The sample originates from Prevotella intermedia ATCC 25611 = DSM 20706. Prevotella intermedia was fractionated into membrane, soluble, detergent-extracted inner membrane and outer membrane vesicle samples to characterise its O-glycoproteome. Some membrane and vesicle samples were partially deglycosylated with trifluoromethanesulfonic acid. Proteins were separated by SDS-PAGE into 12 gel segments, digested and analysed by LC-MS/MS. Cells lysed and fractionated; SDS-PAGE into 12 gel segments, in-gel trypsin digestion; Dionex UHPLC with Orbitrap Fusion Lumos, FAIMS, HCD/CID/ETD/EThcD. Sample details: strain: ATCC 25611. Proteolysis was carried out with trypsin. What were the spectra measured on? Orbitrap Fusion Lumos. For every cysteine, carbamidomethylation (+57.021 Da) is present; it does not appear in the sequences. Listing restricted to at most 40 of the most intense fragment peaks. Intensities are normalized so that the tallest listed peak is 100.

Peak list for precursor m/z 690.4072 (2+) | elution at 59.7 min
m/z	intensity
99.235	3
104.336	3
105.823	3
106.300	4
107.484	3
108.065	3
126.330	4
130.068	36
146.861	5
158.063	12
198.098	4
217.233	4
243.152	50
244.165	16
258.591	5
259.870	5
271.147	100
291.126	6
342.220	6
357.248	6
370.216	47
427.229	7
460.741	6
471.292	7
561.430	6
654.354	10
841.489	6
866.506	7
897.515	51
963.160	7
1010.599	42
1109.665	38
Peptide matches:
1. (+26)-MLVLGQQLNLPK (confidence 0.85)
2. other (confidence 0.15)
Bond coverage: 7 of 11 | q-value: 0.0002 | Neutral mass: 1378.800 Da | Order not shown by the fragments: G5-L8, P11-K12
Annotated peaks: [(271.147, "b2"), (897.515, "y8"), (243.152, "a2"), (370.216, "b3"), (1010.599, "y9"), (1109.665, "y10"), (130.068, "a1"), (244.165, "y2"), (158.063, "b1"), (427.229, "int LGQQ"), (471.292, "y4"), (357.248, "y3"), (342.220, "a3")]